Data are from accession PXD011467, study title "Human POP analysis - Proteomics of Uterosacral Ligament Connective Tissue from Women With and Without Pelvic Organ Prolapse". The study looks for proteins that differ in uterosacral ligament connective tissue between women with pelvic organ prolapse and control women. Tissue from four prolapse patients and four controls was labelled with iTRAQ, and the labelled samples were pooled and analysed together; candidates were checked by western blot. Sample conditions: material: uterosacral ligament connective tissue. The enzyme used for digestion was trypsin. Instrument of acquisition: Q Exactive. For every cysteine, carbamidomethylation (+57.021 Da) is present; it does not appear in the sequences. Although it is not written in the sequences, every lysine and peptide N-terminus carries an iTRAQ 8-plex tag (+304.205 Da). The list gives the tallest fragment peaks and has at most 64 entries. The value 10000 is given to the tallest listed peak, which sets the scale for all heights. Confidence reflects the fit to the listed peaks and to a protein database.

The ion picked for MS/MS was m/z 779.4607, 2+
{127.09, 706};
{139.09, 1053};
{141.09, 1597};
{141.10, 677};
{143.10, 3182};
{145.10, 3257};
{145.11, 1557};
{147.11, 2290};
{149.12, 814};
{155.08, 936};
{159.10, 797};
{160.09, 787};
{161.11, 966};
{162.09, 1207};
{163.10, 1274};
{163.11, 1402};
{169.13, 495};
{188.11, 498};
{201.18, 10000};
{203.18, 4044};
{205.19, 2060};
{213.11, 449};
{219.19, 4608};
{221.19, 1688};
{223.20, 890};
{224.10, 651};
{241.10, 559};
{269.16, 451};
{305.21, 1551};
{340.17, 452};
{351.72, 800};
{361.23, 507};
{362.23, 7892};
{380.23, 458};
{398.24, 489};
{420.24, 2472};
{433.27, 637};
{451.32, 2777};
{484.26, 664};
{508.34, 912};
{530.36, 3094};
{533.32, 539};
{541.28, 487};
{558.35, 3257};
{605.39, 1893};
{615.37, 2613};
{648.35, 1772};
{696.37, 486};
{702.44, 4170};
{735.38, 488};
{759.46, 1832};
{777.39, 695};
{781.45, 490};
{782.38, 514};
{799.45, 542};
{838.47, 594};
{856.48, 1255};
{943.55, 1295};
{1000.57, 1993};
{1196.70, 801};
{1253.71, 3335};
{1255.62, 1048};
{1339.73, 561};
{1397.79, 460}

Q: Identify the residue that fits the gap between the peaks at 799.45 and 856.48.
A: They sit 57.03 apart, and that matches glycine (G) (residue mass 57.02).

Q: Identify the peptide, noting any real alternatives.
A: GPVGPSGPPGK (firm, 99%)

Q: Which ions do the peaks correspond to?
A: 305.21 is cleaved tag, 362.23 is b1, 380.23 is y5 2+, 451.32 is y1, 508.34 is y2, 530.36 is a3, 558.35 is b3, 605.39 is y3, 615.37 is b4, 702.44 is y4, 759.46 is y5, 781.45 is b6-H2O, 799.45 is b6, 838.47 is b7-H2O, 856.48 is b7, 943.55 is y7, 1000.57 is y8, 1196.70 is y10